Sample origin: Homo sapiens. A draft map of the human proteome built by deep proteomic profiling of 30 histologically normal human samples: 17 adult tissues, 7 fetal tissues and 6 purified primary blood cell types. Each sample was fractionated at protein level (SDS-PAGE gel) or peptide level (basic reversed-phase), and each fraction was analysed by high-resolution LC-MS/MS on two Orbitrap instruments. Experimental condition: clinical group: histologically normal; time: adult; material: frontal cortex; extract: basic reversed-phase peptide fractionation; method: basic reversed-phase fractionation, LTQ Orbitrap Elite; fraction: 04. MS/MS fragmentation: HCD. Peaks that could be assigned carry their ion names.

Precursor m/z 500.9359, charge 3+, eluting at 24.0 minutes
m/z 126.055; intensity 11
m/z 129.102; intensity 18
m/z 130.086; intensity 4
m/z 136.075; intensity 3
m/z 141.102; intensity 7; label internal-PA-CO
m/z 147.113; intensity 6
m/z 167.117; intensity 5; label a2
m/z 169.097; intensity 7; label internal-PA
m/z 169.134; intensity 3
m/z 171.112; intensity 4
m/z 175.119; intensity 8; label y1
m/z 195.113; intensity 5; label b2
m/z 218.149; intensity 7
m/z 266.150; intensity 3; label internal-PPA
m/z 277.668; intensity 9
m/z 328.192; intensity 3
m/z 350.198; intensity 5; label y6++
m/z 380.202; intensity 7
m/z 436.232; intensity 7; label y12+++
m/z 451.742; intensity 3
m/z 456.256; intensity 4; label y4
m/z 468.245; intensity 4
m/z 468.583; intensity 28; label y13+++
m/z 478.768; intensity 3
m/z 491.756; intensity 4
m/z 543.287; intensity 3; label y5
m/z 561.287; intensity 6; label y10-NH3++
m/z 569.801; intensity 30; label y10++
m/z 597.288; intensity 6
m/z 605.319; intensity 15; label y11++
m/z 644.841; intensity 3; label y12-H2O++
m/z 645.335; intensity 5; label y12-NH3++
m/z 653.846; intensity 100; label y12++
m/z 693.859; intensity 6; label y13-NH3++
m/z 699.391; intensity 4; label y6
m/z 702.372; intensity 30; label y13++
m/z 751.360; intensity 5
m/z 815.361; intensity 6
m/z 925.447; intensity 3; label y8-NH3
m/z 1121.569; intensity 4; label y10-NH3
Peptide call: PPPAPVQDRSPSPR
Estimated confidence: 99%
Modified residues: none
Error: +0.9 ppm
Bond coverage: 8 of 13
Species: Homo sapiens
Residues whose order the peaks leave open: P5-D8, P11-P13